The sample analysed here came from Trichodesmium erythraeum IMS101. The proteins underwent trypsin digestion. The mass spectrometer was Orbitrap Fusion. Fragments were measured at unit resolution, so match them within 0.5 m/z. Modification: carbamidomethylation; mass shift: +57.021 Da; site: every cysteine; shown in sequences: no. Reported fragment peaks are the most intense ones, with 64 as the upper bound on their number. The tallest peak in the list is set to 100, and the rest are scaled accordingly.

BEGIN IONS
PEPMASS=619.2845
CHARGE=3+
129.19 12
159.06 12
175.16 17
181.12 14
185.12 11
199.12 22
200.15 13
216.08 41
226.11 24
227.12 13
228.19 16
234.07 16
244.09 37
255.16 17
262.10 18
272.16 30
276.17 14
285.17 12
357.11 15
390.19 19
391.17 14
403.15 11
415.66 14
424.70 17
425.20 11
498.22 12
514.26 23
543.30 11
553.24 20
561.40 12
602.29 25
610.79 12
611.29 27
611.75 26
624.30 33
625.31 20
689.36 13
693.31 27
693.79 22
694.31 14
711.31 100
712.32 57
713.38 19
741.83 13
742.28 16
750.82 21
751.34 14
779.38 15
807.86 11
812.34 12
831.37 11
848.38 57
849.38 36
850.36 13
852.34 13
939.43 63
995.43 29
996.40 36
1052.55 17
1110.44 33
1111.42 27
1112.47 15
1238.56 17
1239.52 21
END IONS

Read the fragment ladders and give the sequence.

The precursor is at m/z 619.2845, its charge is 3+, and its neutral mass is 1854.832 Da.

y fragments, read from the C-terminus, starting with one water and one proton (19.018):
y1 175.16: +156.14 = R
y2 262.10: +86.94 = S
y3 390.19: +128.09 = K/Q
y4 553.24: +163.05 = Y
y5 624.30: +71.06 = A
y6 711.31: +87.01 = S
y7 848.38: +137.07 = H
y8 995.43: +147.05 = F
y9 1110.44: +115.01 = D
y10 1238.56: +128.12 = K/Q
Last y ion to whole peptide (MH+): 617.28 = a gap of unknown composition

b series, read from the N-terminus, beginning at a proton (1.007):
b2 244.09: +243.08 = a gap, perhaps D + K/Q, or E + N, or G + W, or R + S
b3 357.11: +113.02 = L/I

Joining the ladders at b 357.11 and y 1238.56: 261.18 = a gap, perhaps C(+57.02) + T, or F + N, or M(+15.99) + N

So far the sequence reads {243.08}L{261.18}(K/Q)DFHSAY(K/Q)SR, with masses in place of the unread parts. L is written for L/I.

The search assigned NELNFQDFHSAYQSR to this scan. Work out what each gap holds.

The gap of 243.08 is NE, calculated 243.086.
The gap of 261.18 is NF, calculated 261.111.
Total: 1854.829 Da calculated, 1854.832 Da from the precursor.

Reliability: 0.99
What each peak is: y_1 175.16, y_2 262.10, y_3 390.19, y_4 553.24, y_5 624.30, y_6 711.31, y_7 848.38, y_7(2+) 424.70, y_8 995.43, y_8(2+) 498.22, y_9 1110.44, y_10 1238.56, y_11(2+) 693.79, y_12(2+) 750.82, b_2 244.09, b_3 357.11, y_7-NH3 831.37, y_10-H2O(2+) 610.79, b_2-H2O 226.11, a_2 216.08, y_6 isotope 712.32, y_7 isotope 849.38, y_9 isotope 1111.42